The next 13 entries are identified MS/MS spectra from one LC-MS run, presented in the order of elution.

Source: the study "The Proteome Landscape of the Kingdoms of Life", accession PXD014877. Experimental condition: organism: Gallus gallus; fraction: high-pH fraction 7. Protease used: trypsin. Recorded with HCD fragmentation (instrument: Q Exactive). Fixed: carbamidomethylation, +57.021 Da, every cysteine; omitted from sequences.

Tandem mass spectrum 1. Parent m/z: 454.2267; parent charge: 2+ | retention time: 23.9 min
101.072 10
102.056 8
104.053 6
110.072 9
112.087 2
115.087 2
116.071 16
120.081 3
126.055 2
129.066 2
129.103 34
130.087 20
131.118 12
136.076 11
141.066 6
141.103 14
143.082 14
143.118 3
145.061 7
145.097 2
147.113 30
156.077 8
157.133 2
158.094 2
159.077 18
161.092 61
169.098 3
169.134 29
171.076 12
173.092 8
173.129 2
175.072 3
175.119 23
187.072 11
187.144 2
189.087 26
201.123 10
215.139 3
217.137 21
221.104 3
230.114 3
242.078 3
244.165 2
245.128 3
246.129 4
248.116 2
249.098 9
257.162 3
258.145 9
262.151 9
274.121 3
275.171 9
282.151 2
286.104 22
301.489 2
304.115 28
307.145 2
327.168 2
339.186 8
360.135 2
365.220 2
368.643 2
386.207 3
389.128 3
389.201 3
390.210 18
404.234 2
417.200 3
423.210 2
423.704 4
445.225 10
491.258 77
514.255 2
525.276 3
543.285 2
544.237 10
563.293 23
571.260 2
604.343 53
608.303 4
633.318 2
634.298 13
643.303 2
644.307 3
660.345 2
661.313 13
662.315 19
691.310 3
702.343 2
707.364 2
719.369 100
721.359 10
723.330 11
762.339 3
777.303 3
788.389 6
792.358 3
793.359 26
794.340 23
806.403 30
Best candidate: TSDITQSR
How sure: very strong
Precursor mass error: -2.0 ppm
Assignments: 175.119 y1; 262.151 y2; 390.210 y3; 491.258 y4; 246.129 y4²⁺; 604.343 y5; 719.369 y6; 806.403 y7; 189.087 b2; 304.115 b3; 417.200 b4; 158.094 y1-NH3; 245.128 y2-NH3; 702.343 y6-NH3; 788.389 y7-H2O; 171.076 b2-H2O; 286.104 b3-H2O; 161.092 a2; 389.201 a4; 445.225 prec-H2O²⁺; 187.144 IT-CO internal; 215.139 IT internal; 230.114 TQ internal; 101.072 Imm-Q; 112.087 Imm-R-NH3

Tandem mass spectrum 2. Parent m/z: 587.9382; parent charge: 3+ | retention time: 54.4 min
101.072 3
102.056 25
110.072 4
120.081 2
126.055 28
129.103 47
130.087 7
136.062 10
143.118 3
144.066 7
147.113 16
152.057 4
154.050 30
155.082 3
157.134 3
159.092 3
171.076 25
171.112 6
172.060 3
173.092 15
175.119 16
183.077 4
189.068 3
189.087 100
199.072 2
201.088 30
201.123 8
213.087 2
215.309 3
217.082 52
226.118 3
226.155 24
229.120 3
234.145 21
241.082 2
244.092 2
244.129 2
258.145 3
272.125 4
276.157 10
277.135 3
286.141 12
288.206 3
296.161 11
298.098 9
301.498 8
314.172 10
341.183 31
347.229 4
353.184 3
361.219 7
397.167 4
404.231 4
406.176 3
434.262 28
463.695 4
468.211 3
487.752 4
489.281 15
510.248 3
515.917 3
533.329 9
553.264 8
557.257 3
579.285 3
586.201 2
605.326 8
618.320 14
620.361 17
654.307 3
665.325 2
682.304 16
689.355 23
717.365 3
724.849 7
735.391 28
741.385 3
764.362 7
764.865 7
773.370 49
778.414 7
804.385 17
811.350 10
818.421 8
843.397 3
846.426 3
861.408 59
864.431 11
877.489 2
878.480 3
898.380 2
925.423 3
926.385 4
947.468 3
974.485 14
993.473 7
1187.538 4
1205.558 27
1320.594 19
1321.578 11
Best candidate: SEPKDPDEEDSVSLSK
How sure: very strong
Precursor mass error: -1.4 ppm
Assignments: 147.113 y1; 234.145 y2; 347.229 y3; 434.262 y4; 533.329 y5; 620.361 y6; 735.391 y7; 864.431 y8; 993.473 y9; 1205.558 y11; 1320.594 y12; 724.849 y13²⁺; 773.370 y14²⁺; 515.917 y14³⁺; 217.082 b2; 557.257 b5; 654.307 b6; 898.380 b8; 129.103 y1-H2O; 130.087 y1-NH3; 846.426 y8-H2O; 1187.538 y11-H2O; 764.362 y14-H2O²⁺; 764.865 y14-NH3²⁺; 199.072 b2-H2O; 189.087 a2; 286.141 a3; 341.183 PKD internal; 553.264 PKDPD internal; 586.201 PDEED internal; 682.304 PKDPDE internal; 102.056 Imm-E

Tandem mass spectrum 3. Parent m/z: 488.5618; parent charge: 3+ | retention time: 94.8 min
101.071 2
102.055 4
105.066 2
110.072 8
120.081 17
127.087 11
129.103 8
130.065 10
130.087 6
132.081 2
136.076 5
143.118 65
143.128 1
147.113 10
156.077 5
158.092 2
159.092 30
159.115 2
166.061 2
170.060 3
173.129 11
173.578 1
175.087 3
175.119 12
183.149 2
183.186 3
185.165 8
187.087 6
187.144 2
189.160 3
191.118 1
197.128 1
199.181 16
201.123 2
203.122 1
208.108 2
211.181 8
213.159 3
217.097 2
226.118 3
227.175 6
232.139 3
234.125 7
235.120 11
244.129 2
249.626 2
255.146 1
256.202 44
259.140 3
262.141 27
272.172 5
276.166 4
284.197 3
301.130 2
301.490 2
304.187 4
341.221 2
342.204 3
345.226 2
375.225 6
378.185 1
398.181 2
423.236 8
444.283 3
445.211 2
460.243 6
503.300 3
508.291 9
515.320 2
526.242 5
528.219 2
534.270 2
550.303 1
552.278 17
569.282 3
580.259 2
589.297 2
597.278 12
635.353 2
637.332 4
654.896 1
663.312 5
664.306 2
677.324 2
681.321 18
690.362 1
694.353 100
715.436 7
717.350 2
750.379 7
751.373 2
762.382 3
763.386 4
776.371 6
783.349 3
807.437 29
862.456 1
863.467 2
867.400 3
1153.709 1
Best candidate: PHYQAWEEFTR
How sure: very strong
Precursor mass error: +0.4 ppm
Assignments: 175.119 y1; 276.166 y2; 423.236 y3; 552.278 y4; 681.321 y5; 867.400 y6; 235.120 b2; 398.181 b3; 526.242 b4; 597.278 b5; 158.092 y1-NH3; 259.140 y2-NH3; 534.270 y4-H2O; 663.312 y5-H2O; 569.282 a5; 101.071 Imm-Q; 102.055 Imm-E; 110.072 Imm-H; 120.081 Imm-F; 136.076 Imm-Y; 159.092 Imm-W

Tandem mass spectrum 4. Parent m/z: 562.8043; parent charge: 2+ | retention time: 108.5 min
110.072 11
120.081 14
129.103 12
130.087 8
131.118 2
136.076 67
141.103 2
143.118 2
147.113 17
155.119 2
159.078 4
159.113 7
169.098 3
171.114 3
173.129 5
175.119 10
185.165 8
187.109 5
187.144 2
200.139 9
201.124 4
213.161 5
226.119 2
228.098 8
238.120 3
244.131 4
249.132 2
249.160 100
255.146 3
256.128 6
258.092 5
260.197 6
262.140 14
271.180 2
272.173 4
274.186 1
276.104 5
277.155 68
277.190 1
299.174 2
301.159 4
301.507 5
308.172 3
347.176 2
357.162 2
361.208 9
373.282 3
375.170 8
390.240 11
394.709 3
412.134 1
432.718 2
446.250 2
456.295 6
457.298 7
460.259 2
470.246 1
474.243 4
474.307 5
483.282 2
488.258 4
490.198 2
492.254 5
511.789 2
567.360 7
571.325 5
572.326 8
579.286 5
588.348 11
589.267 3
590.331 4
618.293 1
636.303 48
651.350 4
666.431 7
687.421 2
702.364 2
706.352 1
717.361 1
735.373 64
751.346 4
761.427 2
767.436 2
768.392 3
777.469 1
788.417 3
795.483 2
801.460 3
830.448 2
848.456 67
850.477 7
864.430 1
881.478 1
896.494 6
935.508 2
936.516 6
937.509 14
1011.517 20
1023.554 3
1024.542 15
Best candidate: IYIVGSMVDK
How sure: very strong
Precursor mass error: -0.6 ppm
Assignments: 147.113 y1; 262.140 y2; 361.208 y3; 492.254 y4; 579.286 y5; 636.303 y6; 735.373 y7; 848.456 y8; 1011.517 y9; 277.155 b2; 390.240 b3; 129.103 y1-H2O; 130.087 y1-NH3; 244.131 y2-H2O; 474.243 y4-H2O; 618.293 y6-H2O; 717.361 y7-H2O; 830.448 y8-H2O; 249.160 a2; 185.165 IV-CO internal; 213.161 IV internal; 258.092 GSM-H2O internal; 276.104 GSM internal; 375.170 VGSM internal; 136.076 Imm-Y
Likely co-fragmented peptide: VSEHVSFTNVNSIVR, 3+, precursor 563.30. Ions: 175.119 y1; 187.109 b2; 274.186 y2; 474.307 y4; 588.348 y5; 687.421 y6; 801.460 y7

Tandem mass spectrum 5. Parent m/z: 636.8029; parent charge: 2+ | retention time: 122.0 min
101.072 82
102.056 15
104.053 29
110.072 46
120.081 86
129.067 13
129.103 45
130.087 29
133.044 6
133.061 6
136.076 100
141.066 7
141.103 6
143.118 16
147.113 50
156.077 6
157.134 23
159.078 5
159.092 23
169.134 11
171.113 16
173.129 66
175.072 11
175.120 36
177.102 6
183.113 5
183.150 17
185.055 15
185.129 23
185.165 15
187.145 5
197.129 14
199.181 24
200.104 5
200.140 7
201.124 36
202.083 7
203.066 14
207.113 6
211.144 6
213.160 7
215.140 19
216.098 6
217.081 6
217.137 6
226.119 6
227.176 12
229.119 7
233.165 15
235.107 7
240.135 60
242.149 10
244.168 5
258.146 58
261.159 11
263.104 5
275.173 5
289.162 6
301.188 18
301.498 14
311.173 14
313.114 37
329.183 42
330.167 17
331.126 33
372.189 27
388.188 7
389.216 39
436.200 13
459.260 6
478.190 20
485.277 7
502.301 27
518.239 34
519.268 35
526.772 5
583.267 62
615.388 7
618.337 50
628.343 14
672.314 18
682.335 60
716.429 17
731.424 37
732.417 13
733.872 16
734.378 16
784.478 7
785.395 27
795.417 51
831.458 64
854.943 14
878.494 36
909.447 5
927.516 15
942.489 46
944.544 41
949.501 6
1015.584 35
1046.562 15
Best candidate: DSQFLVFM(+15.99)NR
How sure: very strong
Precursor mass error: -4.4 ppm
Assignments: 175.120 y1; 289.162 y2; 436.200 y3; 583.267 y4; 682.335 y5; 795.417 y6; 942.489 y7; 203.066 b2; 331.126 b3; 478.190 b4; 519.268 y4-CH4SO; 618.337 y5-CH4SO; 731.424 y6-CH4SO; 878.494 y7-CH4SO; 185.055 b2-H2O; 313.114 b3-H2O; 175.072 a2; 389.216 QFL internal; 101.072 Imm-Q; 104.053 Imm-M; 120.081 Imm-F

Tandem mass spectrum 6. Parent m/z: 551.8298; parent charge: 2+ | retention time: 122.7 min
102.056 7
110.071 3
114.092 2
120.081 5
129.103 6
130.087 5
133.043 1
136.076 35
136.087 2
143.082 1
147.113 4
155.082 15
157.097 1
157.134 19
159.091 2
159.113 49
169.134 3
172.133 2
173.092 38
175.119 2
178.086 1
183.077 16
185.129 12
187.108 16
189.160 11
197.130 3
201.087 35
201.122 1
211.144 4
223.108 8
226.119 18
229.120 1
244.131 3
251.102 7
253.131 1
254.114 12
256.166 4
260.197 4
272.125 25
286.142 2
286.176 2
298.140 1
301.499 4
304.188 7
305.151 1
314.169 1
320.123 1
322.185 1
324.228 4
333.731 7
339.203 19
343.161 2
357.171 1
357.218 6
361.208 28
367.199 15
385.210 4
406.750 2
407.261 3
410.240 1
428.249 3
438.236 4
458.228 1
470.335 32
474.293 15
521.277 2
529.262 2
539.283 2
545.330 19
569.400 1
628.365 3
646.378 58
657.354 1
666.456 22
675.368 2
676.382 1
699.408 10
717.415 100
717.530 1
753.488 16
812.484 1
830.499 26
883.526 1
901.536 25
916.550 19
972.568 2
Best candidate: SVYSPVPILK
How sure: very strong
Precursor mass error: +1.5 ppm
Assignments: 147.113 y1; 260.197 y2; 470.335 y4; 569.400 y5; 666.456 y6; 333.731 y6²⁺; 753.488 y7; 916.550 y8; 187.108 b2; 129.103 y1-H2O; 130.087 y1-NH3; 159.113 a2; 324.228 PIL internal; 136.076 Imm-Y

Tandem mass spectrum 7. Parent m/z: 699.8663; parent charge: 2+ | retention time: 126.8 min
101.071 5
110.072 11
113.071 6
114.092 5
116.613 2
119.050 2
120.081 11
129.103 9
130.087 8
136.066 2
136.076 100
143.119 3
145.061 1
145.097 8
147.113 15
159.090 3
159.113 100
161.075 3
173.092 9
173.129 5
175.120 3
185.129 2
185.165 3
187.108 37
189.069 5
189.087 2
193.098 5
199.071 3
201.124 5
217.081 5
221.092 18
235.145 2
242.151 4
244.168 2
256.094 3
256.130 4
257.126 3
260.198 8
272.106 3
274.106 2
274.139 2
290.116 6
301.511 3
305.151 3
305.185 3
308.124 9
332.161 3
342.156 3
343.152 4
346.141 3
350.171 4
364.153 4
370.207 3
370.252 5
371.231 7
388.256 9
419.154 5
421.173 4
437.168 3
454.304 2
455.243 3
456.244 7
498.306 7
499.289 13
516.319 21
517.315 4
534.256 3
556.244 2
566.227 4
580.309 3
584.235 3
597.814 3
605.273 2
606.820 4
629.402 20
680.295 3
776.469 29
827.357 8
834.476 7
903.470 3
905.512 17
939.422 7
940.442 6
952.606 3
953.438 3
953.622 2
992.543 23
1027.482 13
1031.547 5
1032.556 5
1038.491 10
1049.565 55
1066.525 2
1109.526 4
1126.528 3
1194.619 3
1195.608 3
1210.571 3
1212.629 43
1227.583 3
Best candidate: SVYGSEFIQQLK
How sure: very strong
Precursor mass error: -0.7 ppm
Assignments: 147.113 y1; 260.198 y2; 388.256 y3; 516.319 y4; 629.402 y5; 776.469 y6; 905.512 y7; 992.543 y8; 1049.565 y9; 1212.629 y10; 606.820 y10²⁺; 187.108 b2; 350.171 b3; 129.103 y1-H2O; 130.087 y1-NH3; 371.231 y3-NH3; 498.306 y4-H2O; 499.289 y4-NH3; 1031.547 y9-H2O; 1194.619 y10-H2O; 1195.608 y10-NH3; 597.814 y10-H2O²⁺; 332.161 b3-H2O; 159.113 a2; 145.061 GS internal; 189.087 SE-CO internal; 193.098 YG-CO internal; 199.071 SE-H2O internal; 217.081 SE internal; 221.092 YG internal; 242.151 IQ internal; 256.094 GSE-H2O internal; 257.126 QQ internal; 274.106 GSE internal; 290.116 YGS-H2O internal; 308.124 YGS internal; 346.141 SEF-H2O internal; 364.153 SEF internal; 370.207 IQQ internal; 421.173 GSEF internal; 437.168 YGSE internal; 101.071 Imm-Q; 120.081 Imm-F; 136.076 Imm-Y; 1032.556 y9-H2O M+1

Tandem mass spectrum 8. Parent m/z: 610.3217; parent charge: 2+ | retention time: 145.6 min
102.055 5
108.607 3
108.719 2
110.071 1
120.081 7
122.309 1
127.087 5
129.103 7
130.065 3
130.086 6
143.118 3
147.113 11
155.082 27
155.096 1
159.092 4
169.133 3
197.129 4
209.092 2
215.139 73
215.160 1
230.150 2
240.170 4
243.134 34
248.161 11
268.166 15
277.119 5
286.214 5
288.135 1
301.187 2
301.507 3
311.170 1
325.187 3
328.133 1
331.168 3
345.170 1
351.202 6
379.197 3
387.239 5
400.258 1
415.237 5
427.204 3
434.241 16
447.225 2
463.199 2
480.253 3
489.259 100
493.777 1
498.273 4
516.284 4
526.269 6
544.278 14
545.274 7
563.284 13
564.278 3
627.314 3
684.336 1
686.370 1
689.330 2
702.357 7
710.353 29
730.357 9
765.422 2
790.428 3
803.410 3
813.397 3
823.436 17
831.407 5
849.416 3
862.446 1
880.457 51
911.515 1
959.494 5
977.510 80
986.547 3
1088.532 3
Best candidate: IEPGLFEWTK
How sure: very strong
Precursor mass error: +0.3 ppm
Assignments: 147.113 y1; 248.161 y2; 434.241 y3; 563.284 y4; 710.353 y5; 823.436 y6; 880.457 y7; 977.510 y8; 489.259 y8²⁺; 243.134 b2; 129.103 y1-H2O; 130.086 y1-NH3; 230.150 y2-H2O; 545.274 y4-H2O; 862.446 y7-H2O; 959.494 y8-H2O; 480.253 y8-H2O²⁺; 379.197 b4-H2O; 215.139 a2; 127.087 PG-CO internal; 155.082 PG internal; 268.166 PGL internal; 277.119 FE internal; 288.135 WT internal; 415.237 PGLF internal; 447.225 GLFE internal; 463.199 FEW internal; 544.278 PGLFE internal; 730.357 PGLFEW internal; 102.055 Imm-E; 120.081 Imm-F; 159.092 Imm-W

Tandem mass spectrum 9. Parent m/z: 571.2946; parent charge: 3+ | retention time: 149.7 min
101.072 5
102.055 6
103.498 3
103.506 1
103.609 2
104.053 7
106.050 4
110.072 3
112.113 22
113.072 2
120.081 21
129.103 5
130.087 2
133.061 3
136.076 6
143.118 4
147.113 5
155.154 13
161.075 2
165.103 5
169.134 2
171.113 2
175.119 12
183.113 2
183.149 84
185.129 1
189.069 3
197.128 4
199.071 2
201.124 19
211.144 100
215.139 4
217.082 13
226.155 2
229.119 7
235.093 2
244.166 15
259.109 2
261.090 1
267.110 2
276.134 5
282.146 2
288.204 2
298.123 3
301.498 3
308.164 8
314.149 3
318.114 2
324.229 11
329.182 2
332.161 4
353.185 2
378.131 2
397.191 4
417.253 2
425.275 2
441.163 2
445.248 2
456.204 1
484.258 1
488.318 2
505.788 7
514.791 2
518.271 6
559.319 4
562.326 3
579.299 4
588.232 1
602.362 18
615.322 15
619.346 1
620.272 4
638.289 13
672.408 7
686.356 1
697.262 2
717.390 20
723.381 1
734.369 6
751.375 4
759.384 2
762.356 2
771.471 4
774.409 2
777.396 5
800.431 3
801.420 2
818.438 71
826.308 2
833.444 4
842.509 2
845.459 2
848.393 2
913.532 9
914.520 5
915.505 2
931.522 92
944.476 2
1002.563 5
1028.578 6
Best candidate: EHNSLGIQVDDFIPK
How sure: strong
Precursor mass error: +2.5 ppm
Assignments: 147.113 y1; 244.166 y2; 619.346 y5; 734.369 y6; 833.444 y7; 723.381 y13²⁺; 267.110 b2; 638.289 b6; 751.375 b7; 129.103 y1-H2O; 130.087 y1-NH3; 226.155 y2-H2O; 944.476 y8-NH3; 620.272 b6-H2O; 102.055 a1; 101.072 Imm-Q; 110.072 Imm-H; 120.081 Imm-F

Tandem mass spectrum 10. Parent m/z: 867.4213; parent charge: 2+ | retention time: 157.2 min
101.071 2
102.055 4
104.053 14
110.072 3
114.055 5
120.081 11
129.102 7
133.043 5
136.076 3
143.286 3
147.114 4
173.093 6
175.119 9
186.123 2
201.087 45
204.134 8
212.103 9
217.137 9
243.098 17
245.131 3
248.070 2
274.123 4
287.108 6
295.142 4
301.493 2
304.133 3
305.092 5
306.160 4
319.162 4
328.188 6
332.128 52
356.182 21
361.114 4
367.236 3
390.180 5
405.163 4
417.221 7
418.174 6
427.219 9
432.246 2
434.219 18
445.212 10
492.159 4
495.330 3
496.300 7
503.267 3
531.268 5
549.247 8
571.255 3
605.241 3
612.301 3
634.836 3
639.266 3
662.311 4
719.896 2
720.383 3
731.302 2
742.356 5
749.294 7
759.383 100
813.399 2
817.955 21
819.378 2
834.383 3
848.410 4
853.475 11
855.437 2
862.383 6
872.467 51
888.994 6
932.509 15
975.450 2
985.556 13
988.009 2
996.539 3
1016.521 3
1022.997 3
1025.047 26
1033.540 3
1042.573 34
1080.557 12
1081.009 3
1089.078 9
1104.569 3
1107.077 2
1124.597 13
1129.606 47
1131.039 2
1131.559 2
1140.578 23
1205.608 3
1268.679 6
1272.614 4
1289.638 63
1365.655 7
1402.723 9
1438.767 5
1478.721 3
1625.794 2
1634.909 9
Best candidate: AEMICSGILPIDQMR
How sure: very strong
Precursor mass error: -1.7 ppm
Assignments: 175.119 y1; 306.160 y2; 434.219 y3; 549.247 y4; 759.383 y6; 872.467 y7; 985.556 y8; 1042.573 y9; 1129.606 y10; 1289.638 y11; 1402.723 y12; 201.087 b2; 332.128 b3; 445.212 b4; 605.241 b5; 749.294 b7; 862.383 b8; 742.356 y6-NH3; 855.437 y7-NH3; 1272.614 y11-NH3; 173.093 a2; 304.133 a3; 834.383 a8; 217.137 MI-CO internal; 245.131 MI internal; 248.070 CS internal; 274.123 IC internal; 305.092 CSG internal; 405.163 MIC internal; 418.174 ICSG internal; 101.071 Imm-Q; 102.055 Imm-E; 104.053 Imm-M; 133.043 Imm-C(cam)

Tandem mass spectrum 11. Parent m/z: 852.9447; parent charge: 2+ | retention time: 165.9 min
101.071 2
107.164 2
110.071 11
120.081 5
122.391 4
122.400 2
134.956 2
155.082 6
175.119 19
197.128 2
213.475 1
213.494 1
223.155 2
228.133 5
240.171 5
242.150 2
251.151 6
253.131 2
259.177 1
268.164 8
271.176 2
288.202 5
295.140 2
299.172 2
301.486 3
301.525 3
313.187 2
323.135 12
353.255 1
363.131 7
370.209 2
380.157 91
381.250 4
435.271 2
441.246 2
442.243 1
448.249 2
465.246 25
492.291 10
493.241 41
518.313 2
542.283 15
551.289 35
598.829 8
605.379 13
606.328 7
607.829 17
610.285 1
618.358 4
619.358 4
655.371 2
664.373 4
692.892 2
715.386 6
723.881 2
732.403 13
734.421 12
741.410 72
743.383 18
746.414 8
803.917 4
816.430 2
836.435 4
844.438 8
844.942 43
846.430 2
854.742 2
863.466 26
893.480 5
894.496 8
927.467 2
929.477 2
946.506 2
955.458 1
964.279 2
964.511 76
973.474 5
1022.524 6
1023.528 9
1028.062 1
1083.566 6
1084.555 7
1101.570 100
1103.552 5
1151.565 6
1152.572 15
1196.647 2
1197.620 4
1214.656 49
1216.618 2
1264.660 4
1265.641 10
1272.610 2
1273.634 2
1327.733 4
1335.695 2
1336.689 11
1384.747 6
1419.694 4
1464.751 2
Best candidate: AAVQALEEFGAGLSSVR
How sure: strong
Precursor mass error: -5.5 ppm
Assignments: 175.119 y1; 448.249 y4; 618.358 y6; 746.414 y8; 893.480 y9; 1022.524 y10; 1151.565 y11; 1264.660 y12; 1335.695 y13; 242.150 b3; 370.209 b4; 441.246 b5; 844.438 prec-NH3²⁺; 101.071 Imm-Q; 120.081 Imm-F

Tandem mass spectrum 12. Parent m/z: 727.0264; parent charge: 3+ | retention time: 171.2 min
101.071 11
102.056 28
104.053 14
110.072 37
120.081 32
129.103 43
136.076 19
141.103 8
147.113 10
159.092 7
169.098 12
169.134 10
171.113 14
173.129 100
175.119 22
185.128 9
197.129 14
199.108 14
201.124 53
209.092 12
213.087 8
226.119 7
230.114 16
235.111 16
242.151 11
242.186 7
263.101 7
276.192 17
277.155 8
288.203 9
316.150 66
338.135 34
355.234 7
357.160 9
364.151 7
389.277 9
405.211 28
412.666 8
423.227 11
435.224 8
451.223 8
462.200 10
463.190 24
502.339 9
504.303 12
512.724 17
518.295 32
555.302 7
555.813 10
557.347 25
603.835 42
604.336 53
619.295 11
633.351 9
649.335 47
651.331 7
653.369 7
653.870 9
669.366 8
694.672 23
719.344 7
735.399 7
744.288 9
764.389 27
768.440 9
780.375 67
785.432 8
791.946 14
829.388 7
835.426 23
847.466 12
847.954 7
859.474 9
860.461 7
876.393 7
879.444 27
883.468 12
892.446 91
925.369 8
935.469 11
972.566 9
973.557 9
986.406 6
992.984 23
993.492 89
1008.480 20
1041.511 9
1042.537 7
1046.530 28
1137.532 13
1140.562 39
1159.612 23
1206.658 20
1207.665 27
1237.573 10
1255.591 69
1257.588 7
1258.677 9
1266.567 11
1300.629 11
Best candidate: KLPAFPMQEEEVMMLTER
How sure: very strong
Precursor mass error: +2.3 ppm
Assignments: 175.119 y1; 405.211 y3; 518.295 y4; 649.335 y5; 780.375 y6; 879.444 y7; 1008.480 y8; 1137.532 y9; 1266.567 y10; 242.186 b2; 557.347 b5; 785.432 b7; 1042.537 b9; 1300.629 b11; 876.393 y14-H2O²⁺; 197.129 b4-NH3²⁺; 357.160 PMQ internal; 744.288 PMQEEE internal; 101.071 Imm-Q; 102.056 Imm-E; 104.053 Imm-M; 120.081 Imm-F

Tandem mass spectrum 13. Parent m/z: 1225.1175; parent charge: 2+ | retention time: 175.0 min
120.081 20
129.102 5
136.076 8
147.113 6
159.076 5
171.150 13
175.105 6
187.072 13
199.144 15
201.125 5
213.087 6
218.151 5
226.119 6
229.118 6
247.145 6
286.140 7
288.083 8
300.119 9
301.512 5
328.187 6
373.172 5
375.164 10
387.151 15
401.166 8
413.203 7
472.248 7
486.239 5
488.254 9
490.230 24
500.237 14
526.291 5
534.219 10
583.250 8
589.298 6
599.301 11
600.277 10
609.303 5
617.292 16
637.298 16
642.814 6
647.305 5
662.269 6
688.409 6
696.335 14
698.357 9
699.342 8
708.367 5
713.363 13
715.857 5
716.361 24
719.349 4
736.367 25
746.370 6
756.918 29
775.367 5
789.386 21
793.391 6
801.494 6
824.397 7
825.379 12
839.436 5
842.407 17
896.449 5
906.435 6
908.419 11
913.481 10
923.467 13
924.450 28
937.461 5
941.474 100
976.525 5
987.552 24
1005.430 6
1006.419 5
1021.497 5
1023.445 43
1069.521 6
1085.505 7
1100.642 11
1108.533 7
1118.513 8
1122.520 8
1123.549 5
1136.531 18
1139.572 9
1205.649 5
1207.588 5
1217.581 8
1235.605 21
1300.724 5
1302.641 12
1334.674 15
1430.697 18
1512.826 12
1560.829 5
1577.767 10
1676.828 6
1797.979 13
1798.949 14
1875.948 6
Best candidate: GPAPYNLEVPTYQFVGDDLVVVG
How sure: very strong
Precursor mass error: -0.3 ppm
Assignments: 175.105 y2; 226.119 b3; 486.239 b5; 600.277 b6; 713.363 b7; 842.407 b8; 941.474 b9; 1139.572 b11; 1302.641 b12; 1430.697 b13; 1577.767 b14; 1676.828 b15; 583.250 b6-NH3; 696.335 b7-NH3; 824.397 b8-H2O; 825.379 b8-NH3; 923.467 b9-H2O; 924.450 b9-NH3; 1021.497 b10-NH3; 913.481 a9; 288.083 GDD internal; 328.187 DLV internal; 375.164 PYN internal; 387.151 VGDD internal; 401.166 GDDL internal; 488.254 PYNL internal; 490.230 PTYQ internal; 617.292 PYNLE internal; 637.298 PTYQF internal; 716.361 PYNLEV internal; 736.367 PTYQFV internal; 120.081 Imm-F; 136.076 Imm-Y